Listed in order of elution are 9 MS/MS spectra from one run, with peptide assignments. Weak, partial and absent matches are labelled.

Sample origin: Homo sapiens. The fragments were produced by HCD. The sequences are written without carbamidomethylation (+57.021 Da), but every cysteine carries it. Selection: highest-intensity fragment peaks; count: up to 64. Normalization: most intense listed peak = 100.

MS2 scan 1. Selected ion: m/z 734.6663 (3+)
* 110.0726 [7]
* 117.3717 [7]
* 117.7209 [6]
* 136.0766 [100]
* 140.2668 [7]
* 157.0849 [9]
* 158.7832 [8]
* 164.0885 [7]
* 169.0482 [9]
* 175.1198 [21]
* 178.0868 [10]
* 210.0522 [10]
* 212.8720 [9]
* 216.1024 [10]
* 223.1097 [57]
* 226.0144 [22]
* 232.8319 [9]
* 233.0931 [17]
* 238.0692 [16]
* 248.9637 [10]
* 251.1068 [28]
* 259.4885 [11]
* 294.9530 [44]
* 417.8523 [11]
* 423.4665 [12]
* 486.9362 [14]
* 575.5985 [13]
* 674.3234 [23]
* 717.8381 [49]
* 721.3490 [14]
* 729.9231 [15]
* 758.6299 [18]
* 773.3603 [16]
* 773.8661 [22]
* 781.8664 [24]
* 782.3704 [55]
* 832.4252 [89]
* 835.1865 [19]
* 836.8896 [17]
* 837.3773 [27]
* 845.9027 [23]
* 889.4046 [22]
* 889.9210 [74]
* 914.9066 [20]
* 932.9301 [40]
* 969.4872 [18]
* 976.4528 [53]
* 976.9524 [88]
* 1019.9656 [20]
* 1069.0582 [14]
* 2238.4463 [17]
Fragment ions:
175.1198: y1
832.4252: y7
969.4872: y8
674.3234: y11^2
717.8381: y12^2
781.8664: y13^2
845.9027: y14^2
889.4046: y15^2
932.9301: y16^2
976.4528: y17^2
1019.9656: y18^2
251.1068: b2
773.3603: y13-17^2
836.8896: y14-18^2
837.3773: y14-17^2
233.0931: b2-18
223.1097: a2
110.0726: imm. H
136.0766: imm. Y
773.8661: y13-17^2 M+1
976.9524: y17^2 M+1
Interpretation: YSSSSQQSSQYHPSHQAHR
Confidence: confident
Intensity explained: 60%
Bond coverage: 11 of 18
Neutral mass: 2200.977 Da
Residues the ladder does not order: S9-Y11, P13-H18

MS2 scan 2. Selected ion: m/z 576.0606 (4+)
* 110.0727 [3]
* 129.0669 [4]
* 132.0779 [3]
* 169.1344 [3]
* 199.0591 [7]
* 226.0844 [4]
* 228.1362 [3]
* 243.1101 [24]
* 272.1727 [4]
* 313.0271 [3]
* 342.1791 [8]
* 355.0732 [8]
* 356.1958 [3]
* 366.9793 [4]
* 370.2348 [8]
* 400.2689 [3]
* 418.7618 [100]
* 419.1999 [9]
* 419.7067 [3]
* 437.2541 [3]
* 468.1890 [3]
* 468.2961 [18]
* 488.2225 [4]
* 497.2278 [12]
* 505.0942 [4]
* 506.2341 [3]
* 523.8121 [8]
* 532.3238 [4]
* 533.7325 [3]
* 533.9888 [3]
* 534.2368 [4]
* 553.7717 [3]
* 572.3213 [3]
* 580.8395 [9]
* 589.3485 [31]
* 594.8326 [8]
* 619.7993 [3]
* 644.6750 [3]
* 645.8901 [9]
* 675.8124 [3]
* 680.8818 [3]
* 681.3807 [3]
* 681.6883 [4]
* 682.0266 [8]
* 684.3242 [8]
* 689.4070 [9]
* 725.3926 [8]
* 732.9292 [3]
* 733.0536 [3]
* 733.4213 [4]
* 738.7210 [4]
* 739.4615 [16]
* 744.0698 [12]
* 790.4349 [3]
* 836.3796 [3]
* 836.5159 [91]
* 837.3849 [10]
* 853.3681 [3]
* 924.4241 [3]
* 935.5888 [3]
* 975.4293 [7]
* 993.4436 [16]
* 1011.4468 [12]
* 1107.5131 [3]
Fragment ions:
272.1727: y2
400.2689: y3
739.4615: y6
370.2348: y6^2
836.5159: y7
418.7618: y7^2
935.5888: y8
468.2961: y8^2
532.3238: y9^2
589.3485: y10^2
645.8901: y11^2
689.4070: y12^2
732.9292: y13^2
790.4349: y14^2
644.6750: y17^3
744.0698: y20^3
129.0669: b2
837.3849: b8
419.1999: b8^2
924.4241: b9
1011.4468: b10
506.2341: b10^2
619.7993: b12^2
523.8121: y9-17^2
580.8395: y10-17^2
993.4436: b10-18
497.2278: b10-18^2
1107.5131: b11-17
553.7717: b11-18^2
228.1362: int(LN)
243.1101: int(NQ)
342.1791: int(NQV)
356.1958: int(LNQ)
437.2541: int(PPNK)
468.1890: int(HSQD)
110.0727: imm. H
Interpretation: AGLQHSQDSSLNQVPPNKKPR
Confidence: confident
Intensity explained: 79%
Bond coverage: 14 of 20
Neutral mass: 2300.213 Da
Residues the ladder does not order: L3-Q4, H5-Q7, P16-K18, P20-R21

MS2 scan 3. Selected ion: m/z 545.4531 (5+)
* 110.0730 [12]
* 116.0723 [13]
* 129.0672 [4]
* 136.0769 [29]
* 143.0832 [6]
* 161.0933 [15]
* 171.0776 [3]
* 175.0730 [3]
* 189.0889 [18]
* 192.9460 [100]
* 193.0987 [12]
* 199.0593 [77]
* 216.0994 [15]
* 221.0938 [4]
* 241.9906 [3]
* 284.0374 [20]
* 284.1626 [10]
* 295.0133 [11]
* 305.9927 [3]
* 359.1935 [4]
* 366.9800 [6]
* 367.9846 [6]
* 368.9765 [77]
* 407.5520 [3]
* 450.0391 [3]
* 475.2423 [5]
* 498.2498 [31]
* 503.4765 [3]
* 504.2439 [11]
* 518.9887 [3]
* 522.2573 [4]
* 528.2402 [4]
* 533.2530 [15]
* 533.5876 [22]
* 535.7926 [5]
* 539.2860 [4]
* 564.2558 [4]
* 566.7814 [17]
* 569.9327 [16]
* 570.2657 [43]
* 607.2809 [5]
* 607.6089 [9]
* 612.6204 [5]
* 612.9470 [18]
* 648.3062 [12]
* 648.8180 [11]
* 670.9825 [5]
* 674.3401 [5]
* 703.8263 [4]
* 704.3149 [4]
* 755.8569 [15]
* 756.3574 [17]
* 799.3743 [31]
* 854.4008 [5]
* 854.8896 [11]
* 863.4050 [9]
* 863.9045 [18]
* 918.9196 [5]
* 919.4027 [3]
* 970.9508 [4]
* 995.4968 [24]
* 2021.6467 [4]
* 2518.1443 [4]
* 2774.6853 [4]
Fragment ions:
475.2423: y3
674.3401: y5
995.4968: y8
498.2498: y8^2
566.7814: y9^2
648.3062: y10^2
755.8569: y12^2
504.2439: y12^3
799.3743: y13^2
533.2530: y13^3
863.4050: y14^2
970.9508: y16^2
189.0889: b2
359.1935: b4
522.2573: b5
703.8263: y11-17^2
854.4008: y14-18^2
854.8896: y14-17^2
918.9196: y15-17^2
2518.1443: y22-17
171.0776: b2-18
284.1626: b3-18
161.0933: a2
110.0730: imm. H
136.0769: imm. Y
533.5876: y13^3 M+1
756.3574: y12^2 M+1
863.9045: y14^2 M+1
Interpretation: STLGYSSSSQQSSQYHPSHQAHRY
Confidence: confident
Intensity explained: 41%
Bond coverage: 12 of 23
Neutral mass: 2722.229 Da
Residues the ladder does not order: S1-T2, L3-G4, S9-Q10, S13-Q14, P17-H19, Q20-A21, H22-Y24

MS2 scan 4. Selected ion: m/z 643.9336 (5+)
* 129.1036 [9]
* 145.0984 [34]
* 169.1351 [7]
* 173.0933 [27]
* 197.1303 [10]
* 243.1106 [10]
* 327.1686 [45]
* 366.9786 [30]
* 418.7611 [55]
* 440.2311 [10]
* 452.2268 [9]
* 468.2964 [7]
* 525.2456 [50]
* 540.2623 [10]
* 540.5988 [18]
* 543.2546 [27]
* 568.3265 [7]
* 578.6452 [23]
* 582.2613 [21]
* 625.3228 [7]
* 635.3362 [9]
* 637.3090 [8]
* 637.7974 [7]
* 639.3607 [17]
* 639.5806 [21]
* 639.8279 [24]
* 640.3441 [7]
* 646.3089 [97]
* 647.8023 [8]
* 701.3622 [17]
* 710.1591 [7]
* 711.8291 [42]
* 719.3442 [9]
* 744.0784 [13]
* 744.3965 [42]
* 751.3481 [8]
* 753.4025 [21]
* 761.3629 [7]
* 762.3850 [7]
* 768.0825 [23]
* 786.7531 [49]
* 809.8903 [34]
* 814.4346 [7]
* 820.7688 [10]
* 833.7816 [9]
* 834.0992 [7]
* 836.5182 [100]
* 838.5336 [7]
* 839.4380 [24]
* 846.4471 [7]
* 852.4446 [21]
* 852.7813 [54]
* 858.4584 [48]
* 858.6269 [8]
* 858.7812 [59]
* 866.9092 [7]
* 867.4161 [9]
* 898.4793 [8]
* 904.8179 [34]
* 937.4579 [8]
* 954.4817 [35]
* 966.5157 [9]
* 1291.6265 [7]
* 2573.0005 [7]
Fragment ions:
836.5182: y7
418.7611: y7^2
468.2964: y8^2
898.4793: y16^2
744.3965: y20^3
768.0825: y21^3
820.7688: y23^3
858.7812: y25^3
173.0933: b2
543.2546: b8
846.4471: y15-17^2
525.2456: b8-18
809.8903: b20-17^2
866.9092: b21-18^2
867.4161: b21-17^2
145.0984: a2
640.3441: prec-18^5
243.1106: int(GGAG)
Interpretation: TAGGAGAGVGGTGAGLQHSQDSSLN(deam)QVPPNKKPR
Confidence: unlikely
Could also be: TAGGAGAGVGGTGAGLQHSQDSSLNQ(deam)VPPNKKPR (unlikely); TAGGAGAGVGGTGAGLQHSQ(deam)DSSLNQVPPNKKPR (unlikely); TAGGAGAGVGGTGAGLQ(deam)HSQDSSLNQVPPNKKPR (unlikely)
Localization is not certain.
Neutral mass: 3214.632 Da

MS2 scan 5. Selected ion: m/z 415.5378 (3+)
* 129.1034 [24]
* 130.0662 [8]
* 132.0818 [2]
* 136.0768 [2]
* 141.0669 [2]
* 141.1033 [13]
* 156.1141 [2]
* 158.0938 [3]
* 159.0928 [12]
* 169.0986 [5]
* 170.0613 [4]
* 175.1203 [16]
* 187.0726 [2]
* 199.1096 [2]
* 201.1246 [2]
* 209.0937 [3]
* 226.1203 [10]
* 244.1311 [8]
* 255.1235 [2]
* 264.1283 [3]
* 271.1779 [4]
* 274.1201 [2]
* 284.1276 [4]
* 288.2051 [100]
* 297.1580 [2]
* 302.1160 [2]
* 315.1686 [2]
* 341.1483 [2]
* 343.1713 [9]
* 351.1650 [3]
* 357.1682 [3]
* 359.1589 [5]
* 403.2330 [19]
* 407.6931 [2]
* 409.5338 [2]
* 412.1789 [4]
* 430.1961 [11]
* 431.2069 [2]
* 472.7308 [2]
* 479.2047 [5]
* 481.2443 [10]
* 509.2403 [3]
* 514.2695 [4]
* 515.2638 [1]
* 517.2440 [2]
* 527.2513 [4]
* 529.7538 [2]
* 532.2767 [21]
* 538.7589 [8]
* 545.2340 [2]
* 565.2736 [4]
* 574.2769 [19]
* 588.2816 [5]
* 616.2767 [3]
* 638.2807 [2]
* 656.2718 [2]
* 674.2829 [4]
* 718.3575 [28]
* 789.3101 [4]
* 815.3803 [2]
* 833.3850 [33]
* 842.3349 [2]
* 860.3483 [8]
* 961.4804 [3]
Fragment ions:
175.1203: y1
288.2051: y2
403.2330: y3
532.2767: y4
718.3575: y5
833.3850: y6
961.4804: y7
481.2443: y7^2
538.7589: y8^2
574.2769: y9^2
169.0986: b2
284.1276: b3
527.2513: b5
264.1283: b5^2
357.1682: b6^2
479.2047: b8^2
158.0938: y1-17
271.1779: y2-17
514.2695: y4-18
351.1650: y5-17^2
815.3803: y6-18
472.7308: y7-17^2
529.7538: y8-18^2
565.2736: y9-18^2
509.2403: b5-18
255.1235: b5-18^2
141.1033: a2
409.5338: prec-18^3
187.0726: int(AD)
244.1311: int(DK)
274.1201: int(DW-28)
302.1160: int(DW)
315.1686: int(ADK)
359.1589: int(DKD)
430.1961: int(ADKD)
159.0928: imm. W
Interpretation: PADKDWEDIR
Confidence: confident
Intensity explained: 76%
Bond coverage: 9 of 9
Neutral mass: 1243.592 Da
Residues the ladder does not order: none

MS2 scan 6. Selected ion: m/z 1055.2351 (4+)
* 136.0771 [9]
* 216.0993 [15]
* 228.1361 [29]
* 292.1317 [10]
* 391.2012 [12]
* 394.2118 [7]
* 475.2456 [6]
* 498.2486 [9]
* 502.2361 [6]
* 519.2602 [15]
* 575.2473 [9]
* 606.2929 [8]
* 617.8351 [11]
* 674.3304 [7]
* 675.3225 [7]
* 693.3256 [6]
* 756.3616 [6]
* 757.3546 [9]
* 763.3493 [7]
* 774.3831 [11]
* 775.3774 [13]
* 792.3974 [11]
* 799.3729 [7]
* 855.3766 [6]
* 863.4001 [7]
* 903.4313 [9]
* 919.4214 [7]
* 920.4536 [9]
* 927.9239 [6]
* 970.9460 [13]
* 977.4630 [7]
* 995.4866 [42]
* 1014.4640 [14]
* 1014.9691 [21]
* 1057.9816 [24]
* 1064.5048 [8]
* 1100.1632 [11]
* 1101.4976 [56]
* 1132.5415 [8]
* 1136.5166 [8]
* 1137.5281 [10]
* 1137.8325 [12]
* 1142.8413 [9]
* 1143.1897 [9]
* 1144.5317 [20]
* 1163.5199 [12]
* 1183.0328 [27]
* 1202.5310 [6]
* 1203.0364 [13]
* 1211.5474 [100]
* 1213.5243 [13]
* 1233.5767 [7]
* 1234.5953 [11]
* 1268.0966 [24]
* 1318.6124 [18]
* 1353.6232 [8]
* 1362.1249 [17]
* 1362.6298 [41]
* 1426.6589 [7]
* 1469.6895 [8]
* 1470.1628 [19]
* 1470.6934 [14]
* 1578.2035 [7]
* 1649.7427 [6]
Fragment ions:
475.2456: y3
995.4866: y8
498.2486: y8^2
1132.5415: y9
799.3729: y13^2
863.4001: y14^2
970.9460: y16^2
1014.4640: y17^2
1057.9816: y18^2
1101.4976: y19^2
1183.0328: y20^2
1211.5474: y21^2
1268.0966: y22^2
1318.6124: y23^2
1362.1249: y24^2
1233.5767: y34^3
228.1361: b2
391.2012: b3
519.2602: b4
606.2929: b5
693.3256: b6
792.3974: b7
920.4536: b8
1064.5048: b10
1202.5310: y21-18^2
1203.0364: y21-17^2
1353.6232: y24-17^2
502.2361: b4-17
675.3225: b6-18
774.3831: b7-18
775.3774: b7-17
903.4313: b8-17
216.0993: int(QS)
292.1317: int(YQ)
136.0771: imm. Y
1014.9691: y17^2 M+1
1362.6298: y24^2 M+1
Interpretation: LNYQSSVQGSSQSQSTLGYSSSSQQSSQYHPSHQAHRY as its M+1 isotope
Confidence: possible
Could also be: LNYQSSVQGSSQSQ(deam)STLGYSSSSQQSSQYHPSHQAHRY (unlikely)
Neutral mass: 4216.911 Da (M+1 peak)

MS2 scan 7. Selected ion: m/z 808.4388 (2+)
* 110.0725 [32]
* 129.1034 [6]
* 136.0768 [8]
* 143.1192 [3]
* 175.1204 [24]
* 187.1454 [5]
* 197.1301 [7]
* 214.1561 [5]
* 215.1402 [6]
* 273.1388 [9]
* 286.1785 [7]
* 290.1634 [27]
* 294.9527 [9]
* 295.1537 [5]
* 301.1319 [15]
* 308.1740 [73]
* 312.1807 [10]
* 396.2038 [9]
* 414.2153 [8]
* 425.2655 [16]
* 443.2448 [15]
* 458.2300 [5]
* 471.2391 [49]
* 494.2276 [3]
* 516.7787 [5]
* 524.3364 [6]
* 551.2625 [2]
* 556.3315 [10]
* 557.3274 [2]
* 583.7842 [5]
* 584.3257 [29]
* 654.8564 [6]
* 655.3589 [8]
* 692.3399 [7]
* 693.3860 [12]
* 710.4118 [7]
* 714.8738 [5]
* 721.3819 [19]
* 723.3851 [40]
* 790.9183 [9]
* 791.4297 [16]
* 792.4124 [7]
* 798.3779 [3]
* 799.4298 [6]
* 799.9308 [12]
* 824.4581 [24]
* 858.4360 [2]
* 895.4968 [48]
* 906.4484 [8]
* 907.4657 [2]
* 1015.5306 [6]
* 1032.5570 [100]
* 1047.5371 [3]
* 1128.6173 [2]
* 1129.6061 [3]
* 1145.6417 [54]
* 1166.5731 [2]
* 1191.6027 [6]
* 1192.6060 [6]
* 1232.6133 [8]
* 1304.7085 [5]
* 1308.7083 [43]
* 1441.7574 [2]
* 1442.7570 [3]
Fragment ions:
175.1204: y1
312.1807: y2
425.2655: y3
524.3364: y4
710.4118: y5
824.4581: y6
895.4968: y7
1032.5570: y8
516.7787: y8^2
1145.6417: y9
1308.7083: y10
654.8564: y10^2
723.3851: y11^2
308.1740: b3
471.2391: b4
584.3257: b5
721.3819: b6
792.4124: b7
1191.6027: b10
1304.7085: b11
1441.7574: b12
295.1537: y2-17
693.3860: y5-17
1015.5306: y8-17
1128.6173: y9-17
714.8738: y11-17^2
290.1634: b3-18
143.1192: a2
443.2448: a4
556.3315: a5
799.4298: prec-18^2
799.9308: prec-17^2
273.1388: int(HY-28)
301.1319: int(HY)
414.2153: int(IHY)
110.0725: imm. H
136.0768: imm. Y
655.3589: y10^2 M+1
1192.6060: b10 M+1
1442.7570: b12 M+1
Interpretation: GIHYLHANWVLHR
Confidence: confident
Intensity explained: 85%
Bond coverage: 11 of 12
Neutral mass: 1614.863 Da
Residues the ladder does not order: G1-I2

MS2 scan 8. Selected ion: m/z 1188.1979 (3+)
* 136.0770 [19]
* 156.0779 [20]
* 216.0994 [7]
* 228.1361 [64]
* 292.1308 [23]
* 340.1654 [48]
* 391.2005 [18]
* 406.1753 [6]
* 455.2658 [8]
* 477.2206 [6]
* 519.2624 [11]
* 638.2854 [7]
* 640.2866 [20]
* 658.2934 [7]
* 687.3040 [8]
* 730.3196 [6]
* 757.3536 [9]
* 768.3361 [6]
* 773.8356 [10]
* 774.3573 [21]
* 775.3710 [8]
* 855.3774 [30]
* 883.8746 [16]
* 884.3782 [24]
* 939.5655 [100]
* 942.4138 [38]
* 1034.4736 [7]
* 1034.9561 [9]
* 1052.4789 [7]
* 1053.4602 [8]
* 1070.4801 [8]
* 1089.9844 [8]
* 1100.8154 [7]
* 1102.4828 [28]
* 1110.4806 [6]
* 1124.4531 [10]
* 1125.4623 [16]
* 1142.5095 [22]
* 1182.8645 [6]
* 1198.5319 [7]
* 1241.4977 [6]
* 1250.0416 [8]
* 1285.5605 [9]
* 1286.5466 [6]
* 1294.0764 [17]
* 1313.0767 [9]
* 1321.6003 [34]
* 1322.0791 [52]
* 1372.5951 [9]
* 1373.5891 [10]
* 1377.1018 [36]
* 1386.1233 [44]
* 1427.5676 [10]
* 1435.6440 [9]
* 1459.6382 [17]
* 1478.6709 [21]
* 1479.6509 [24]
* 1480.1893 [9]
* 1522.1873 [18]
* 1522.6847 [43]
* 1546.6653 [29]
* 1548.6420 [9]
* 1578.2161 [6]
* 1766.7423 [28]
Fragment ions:
156.0779: y1
340.1654: y3
477.2206: y4
640.2866: y5
768.3361: y6
855.3774: y7
942.4138: y8
1070.4801: y9
1198.5319: y10
1285.5605: y11
1372.5951: y12
1459.6382: y13
730.3196: y13^2
1546.6653: y14
773.8356: y14^2
1766.7423: y16
883.8746: y16^2
1034.4736: y19^2
1142.5095: y21^2
1250.0416: y23^2
1322.0791: y25^2
1386.1233: y26^2
1435.6440: y27^2
1522.6847: y29^2
228.1361: b2
391.2005: b3
519.2624: b4
1052.4789: y9-18
1053.4602: y9-17
1089.9844: y20-18^2
1313.0767: y25-18^2
1377.1018: y26-18^2
1578.2161: y30-17^2
775.3710: b7-17
1478.6709: b14-17
216.0994: int(QS)
292.1308: int(YQ)
406.1753: int(NYQ)
136.0770: imm. Y
884.3782: y16^2 M+1
1373.5891: y12 M+1
Interpretation: LNYQSSVQGSSQSQ(deam)STLGYSSSSQQSSQYHPSH
Confidence: probable
Could also be: LNYQSSVQGSSQ(deam)SQSTLGYSSSSQQSSQYHPSH (unlikely)
Localization is not certain.
Intensity explained: 67%
Bond coverage: 23 of 32
Neutral mass: 3561.572 Da
Residues the ladder does not order: L1-N2, G9-S10, S11-Q12, S13-Q14, S15-L17, G18-Y19, P31-S32

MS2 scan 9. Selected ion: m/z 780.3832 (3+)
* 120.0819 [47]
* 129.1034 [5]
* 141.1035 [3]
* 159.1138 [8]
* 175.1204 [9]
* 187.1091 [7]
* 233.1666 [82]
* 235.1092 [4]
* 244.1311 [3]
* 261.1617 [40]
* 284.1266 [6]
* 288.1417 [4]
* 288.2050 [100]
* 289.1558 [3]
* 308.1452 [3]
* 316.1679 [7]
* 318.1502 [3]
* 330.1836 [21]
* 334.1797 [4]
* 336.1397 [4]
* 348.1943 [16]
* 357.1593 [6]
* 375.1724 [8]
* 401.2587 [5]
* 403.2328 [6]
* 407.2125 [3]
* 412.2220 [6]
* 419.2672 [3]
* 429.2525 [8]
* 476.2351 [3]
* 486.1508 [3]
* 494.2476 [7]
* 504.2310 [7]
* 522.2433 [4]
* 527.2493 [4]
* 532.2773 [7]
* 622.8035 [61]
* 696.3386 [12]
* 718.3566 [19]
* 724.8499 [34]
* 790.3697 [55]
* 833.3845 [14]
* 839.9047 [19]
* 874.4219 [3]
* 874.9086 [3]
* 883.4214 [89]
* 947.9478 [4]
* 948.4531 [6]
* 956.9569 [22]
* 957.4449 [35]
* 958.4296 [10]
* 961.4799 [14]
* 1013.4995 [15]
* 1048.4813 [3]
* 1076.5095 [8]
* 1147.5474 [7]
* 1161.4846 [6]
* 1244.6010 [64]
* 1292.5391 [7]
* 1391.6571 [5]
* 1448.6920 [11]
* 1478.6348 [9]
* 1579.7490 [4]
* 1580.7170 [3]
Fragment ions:
175.1204: y1
288.2050: y2
403.2328: y3
532.2773: y4
718.3566: y5
833.3845: y6
961.4799: y7
1076.5095: y8
1147.5474: y9
1244.6010: y10
622.8035: y10^2
696.3386: y11^2
1448.6920: y12
724.8499: y12^2
790.3697: y13^2
839.9047: y14^2
883.4214: y15^2
956.9569: y16^2
1013.4995: y17^2
874.9086: y15-17^2
947.9478: y16-18^2
874.4219: b7-17
159.1138: int(SV-28)
187.1091: int(SV)
233.1666: int(IF-28)
235.1092: int(FS)
244.1311: int(DK)
261.1617: int(IF)
284.1266: int(PAD)
288.1417: int(VMG)
316.1679: int(FPA)
318.1502: int(SVM)
330.1836: int(IFS-18)
334.1797: int(FSV)
336.1397: int(MGF)
348.1943: int(IFS)
375.1724: int(SVMG)
412.2220: int(PADK)
527.2493: int(PADKD)
120.0819: imm. F
948.4531: y16-18^2 M+1
Interpretation: (ac)-DRIFSVMGFPADKDWEDIR
Confidence: confident
Intensity explained: 86%
Bond coverage: 17 of 18
Neutral mass: 2338.128 Da
Residues the ladder does not order: D1-R2